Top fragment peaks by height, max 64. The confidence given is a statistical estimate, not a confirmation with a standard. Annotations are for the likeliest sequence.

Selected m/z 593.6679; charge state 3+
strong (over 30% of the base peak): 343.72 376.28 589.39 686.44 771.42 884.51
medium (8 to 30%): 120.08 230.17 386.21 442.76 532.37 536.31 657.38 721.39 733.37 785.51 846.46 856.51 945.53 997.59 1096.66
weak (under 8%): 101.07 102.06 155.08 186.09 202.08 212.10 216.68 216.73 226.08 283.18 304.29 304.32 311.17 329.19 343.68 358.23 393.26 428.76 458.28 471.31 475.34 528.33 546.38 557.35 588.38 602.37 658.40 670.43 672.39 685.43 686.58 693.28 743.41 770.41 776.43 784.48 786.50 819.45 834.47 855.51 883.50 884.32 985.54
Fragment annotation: 376.28: y1+ | 846.46: b5+ | 733.37: b4+ | 721.39: y4+ | 536.31: y2+ | 230.17: whole tag | 945.53: b6+ | 834.47: y5+ | 102.06: imm(E) | 101.07: imm(Q)
Suggested sequence: (+229.16)-WTSEIVIGQC(+57.02)K(+229.16)
Est. probability: 0.99
Formula: C74[13C]8H133N17[15N]2O22S
Theoretical neutral mass: 1777.9802 Da
Precursor error: +0.9 ppm
Bonds covered: 6 of 10
Order not fixed by the main ion series: W1-E4, G8-Q9

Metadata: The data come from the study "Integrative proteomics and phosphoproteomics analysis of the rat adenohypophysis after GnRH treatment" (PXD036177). The sample comes from Rattus norvegicus. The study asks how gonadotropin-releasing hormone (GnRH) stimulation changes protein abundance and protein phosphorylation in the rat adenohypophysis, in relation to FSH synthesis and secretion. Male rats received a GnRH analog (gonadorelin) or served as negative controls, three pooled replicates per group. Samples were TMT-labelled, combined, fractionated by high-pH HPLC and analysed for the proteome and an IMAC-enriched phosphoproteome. Conditions of this sample: material: adenohypophysis; multiplexed conditions: negative control and GnRH (gonadorelin) treated. Protease: trypsin. Recorded with HCD fragmentation (instrument: Q Exactive HF).